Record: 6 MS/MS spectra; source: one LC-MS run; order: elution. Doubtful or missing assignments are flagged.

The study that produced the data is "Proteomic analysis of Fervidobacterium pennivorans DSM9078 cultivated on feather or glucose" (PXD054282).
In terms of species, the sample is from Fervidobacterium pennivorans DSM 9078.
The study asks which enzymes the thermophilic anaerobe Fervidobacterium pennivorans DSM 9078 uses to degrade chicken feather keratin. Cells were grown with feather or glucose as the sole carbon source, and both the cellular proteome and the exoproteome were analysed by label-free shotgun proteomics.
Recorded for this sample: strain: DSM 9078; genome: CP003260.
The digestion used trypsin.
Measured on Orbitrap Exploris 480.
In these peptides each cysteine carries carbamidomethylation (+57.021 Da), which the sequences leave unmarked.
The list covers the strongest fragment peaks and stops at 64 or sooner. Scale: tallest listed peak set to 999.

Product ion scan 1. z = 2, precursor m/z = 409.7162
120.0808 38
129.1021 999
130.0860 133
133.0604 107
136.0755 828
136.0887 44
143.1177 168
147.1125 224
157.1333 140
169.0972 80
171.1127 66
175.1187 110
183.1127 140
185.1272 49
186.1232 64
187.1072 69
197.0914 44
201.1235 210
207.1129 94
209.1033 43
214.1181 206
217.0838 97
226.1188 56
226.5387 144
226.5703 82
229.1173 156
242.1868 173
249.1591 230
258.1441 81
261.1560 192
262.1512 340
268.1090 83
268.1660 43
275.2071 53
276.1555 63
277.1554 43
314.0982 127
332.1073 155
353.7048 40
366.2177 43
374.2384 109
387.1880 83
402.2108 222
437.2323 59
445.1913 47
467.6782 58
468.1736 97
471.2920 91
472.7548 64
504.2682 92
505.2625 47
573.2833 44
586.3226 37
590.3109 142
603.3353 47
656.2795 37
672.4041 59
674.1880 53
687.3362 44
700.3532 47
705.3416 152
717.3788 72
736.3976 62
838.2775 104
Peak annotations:
* 129.1021 = y1-H2O
* 130.0860 = y1-NH3
* 147.1125 = y1
* 201.1235 = a2
* 229.1173 = b2
* 242.1868 = y2-H2O
* 374.2384 = y3
* 445.1913 = b4
* 573.2833 = y5-NH3
* 590.3109 = y5
Possible peptides:
#1 DISENIK [40%]
#2 LDSELKN [15%]
The evidence is split between these peptides.

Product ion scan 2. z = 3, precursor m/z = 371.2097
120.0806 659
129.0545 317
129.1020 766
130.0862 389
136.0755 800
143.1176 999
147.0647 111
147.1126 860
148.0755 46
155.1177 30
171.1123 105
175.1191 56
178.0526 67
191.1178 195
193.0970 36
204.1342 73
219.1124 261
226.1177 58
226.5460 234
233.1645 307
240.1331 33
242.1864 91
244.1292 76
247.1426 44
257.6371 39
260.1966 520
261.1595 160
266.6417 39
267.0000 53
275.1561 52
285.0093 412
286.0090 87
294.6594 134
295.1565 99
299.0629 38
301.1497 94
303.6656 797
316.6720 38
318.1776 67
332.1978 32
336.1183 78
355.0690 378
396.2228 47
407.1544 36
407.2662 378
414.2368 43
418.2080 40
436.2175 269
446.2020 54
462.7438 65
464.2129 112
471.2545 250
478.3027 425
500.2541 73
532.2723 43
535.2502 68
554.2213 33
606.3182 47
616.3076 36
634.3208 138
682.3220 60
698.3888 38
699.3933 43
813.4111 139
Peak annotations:
* 120.0806 = imm. F
* 129.1020 = y1-H2O
* 130.0862 = y1-NH3
* 136.0755 = imm. Y
* 143.1176 = a2
* 147.1126 = y1
* 171.1123 = b2
* 191.1178 = int(AF-CO)
* 204.1342 = y3++
* 219.1124 = int(AF)
* 233.1645 = int(FI-CO)
* 242.1864 = y2-H2O
* 244.1292 = int(KD)
* 260.1966 = y2
* 261.1595 = int(FI)
* 301.1497 = int(KDG)
* 332.1978 = int(AFI)
* 336.1183 = int(DGY)
* 396.2228 = b4-H2O
* 407.1544 = int(DGYA)
* 407.2662 = y3
* 414.2368 = b4
* 418.2080 = b8-NH3++
* 462.7438 = y8-NH3++
* 464.2129 = int(KDGY)
* 471.2545 = b5
* 478.3027 = y4
* 616.3076 = b6-H2O
* 634.3208 = b6
* 698.3888 = y6
* 813.4111 = y7
Possible peptides:
#1 GIKDGYAFIK [99%]
Share of listed intensity explained: 67%
From protein: Beta-glucanase/beta-glucan synthetase (Ferpe_0450, H9UAP7)
Position in protein: 89-98
Termini: one end was not made by the enzyme
Order not shown by the fragments: G1-I2

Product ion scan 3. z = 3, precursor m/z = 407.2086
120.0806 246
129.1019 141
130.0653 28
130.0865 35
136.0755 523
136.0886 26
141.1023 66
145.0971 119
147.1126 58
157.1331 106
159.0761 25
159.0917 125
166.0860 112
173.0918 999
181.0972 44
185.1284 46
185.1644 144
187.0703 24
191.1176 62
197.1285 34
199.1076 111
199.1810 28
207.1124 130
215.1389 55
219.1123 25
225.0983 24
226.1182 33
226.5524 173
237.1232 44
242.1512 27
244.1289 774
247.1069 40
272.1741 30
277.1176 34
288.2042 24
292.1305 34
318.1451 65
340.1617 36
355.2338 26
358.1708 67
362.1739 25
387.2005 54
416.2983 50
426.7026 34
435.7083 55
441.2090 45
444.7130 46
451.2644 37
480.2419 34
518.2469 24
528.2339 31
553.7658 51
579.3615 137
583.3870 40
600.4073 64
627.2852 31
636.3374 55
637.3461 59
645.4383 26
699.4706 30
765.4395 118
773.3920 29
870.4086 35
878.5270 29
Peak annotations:
* 120.0806 = imm. F
* 157.1331 = a2
* 166.0860 = y1
* 185.1284 = b2
* 219.1123 = y2-H2O
* 237.1232 = y2
* 387.2005 = y7++
* 435.7083 = y8-H2O++
* 444.7130 = y8++
* 480.2419 = y4
* 518.2469 = y9++
* 553.7658 = y10++
* 636.3374 = y6
* 773.3920 = y7
* 870.4086 = y8-H2O
Possible peptides:
#1 LAFDHGVKDAF [99%]
Share of listed intensity explained: 16%
From protein: Urocanate hydratase (hutU, H9UEG2)
Position in protein: 323-333
Termini: one end was not made by the enzyme
Order not shown by the fragments: G6-V7, K8-D9

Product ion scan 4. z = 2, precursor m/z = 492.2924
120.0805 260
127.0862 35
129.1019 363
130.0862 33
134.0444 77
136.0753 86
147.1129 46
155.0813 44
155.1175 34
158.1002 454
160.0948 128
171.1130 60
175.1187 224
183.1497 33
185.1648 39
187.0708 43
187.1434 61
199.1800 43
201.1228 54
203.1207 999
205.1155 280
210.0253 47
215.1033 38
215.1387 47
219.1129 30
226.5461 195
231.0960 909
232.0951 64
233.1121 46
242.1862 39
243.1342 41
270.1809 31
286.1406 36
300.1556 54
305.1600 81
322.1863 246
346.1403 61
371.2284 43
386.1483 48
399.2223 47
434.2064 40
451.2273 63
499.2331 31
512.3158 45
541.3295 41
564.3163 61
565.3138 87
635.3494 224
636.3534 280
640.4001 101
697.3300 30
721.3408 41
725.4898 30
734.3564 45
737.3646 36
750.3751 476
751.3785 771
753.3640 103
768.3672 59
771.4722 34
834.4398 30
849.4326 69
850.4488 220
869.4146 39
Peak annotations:
* 134.0444 = y1
* 231.0960 = y2
* 242.1862 = b2
* 371.2284 = b3
* 640.4001 = b6
Possible peptides:
#1 IKEIVGIPD [45%]

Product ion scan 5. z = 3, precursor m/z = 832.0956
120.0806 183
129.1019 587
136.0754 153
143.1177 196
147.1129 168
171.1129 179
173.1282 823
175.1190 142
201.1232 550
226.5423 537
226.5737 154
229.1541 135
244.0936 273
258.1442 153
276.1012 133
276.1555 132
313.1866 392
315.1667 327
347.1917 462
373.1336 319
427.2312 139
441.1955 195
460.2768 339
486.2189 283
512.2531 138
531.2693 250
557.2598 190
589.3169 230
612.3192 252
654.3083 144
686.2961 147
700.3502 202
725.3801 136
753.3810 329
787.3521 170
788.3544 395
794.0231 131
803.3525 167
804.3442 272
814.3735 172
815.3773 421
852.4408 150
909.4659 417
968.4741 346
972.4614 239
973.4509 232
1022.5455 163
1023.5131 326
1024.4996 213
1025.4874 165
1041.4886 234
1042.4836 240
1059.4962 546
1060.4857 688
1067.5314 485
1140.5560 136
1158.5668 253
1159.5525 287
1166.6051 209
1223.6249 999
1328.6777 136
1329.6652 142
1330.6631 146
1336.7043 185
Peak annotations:
* 129.1019 = y1-H2O
* 143.1177 = int(GI-CO)
* 147.1129 = y1
* 171.1129 = int(GI)
* 173.1282 = a2
* 201.1232 = b2
* 258.1442 = y2-H2O
* 276.1555 = y2
* 313.1866 = int(PSK)
* 315.1667 = b3
* 347.1917 = y3
* 427.2312 = int(NPSK)
* 441.1955 = int(PDEV)
* 460.2768 = y4
* 589.3169 = y5
* 612.3192 = b12++
* 654.3083 = int(PSKPDE)
* 700.3502 = y6
* 968.4741 = b9
* 972.4614 = y9
* 1041.4886 = y10-H2O
* 1042.4836 = y10-H2O isotope
* 1059.4962 = y10
* 1067.5314 = b10
* 1140.5560 = y11-H2O
* 1158.5668 = y11
* 1166.6051 = b11
* 1223.6249 = b12
* 1328.6777 = y13
* 1336.7043 = b13
Possible peptides:
#1 SINPSKPDEVVGIVSSANE[-18.0106]ELAEK [40%]
#2 SINPSKPDEVVGIVSS[-18.0106]ANEELAEK [40%]
Localization is not certain.

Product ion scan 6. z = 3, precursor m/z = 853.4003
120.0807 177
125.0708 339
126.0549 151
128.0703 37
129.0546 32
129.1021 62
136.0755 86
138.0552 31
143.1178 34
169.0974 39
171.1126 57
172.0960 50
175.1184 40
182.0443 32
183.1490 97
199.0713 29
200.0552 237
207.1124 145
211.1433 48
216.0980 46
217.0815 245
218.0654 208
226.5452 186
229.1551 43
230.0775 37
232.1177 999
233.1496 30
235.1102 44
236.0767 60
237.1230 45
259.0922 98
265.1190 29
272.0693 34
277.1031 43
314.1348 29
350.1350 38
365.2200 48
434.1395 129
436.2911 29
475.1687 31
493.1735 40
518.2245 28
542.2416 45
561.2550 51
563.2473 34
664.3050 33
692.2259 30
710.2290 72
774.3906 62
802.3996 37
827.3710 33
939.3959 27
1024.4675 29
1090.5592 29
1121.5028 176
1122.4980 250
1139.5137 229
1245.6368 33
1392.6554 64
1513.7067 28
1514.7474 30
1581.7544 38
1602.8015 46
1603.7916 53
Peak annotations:
* 120.0807 = imm. F
* 136.0755 = imm. Y
* 175.1184 = y1
* 207.1124 = a2
* 235.1102 = b2
* 350.1350 = b3
* 561.2550 = y8++
* 563.2473 = b5
* 664.3050 = b6
* 827.3710 = b7
* 1024.4675 = y7
* 1121.5028 = y8
* 1392.6554 = y11
* 1602.8015 = y13
* 1603.7916 = y13 isotope
Possible peptides:
#1 SFDNVTYEPIATVPNT[-18.0106]YYYYR [35%]
#2 SFDNVTYEPIAT[-18.0106]VPNTYYYYR [30%]
Localization is not certain.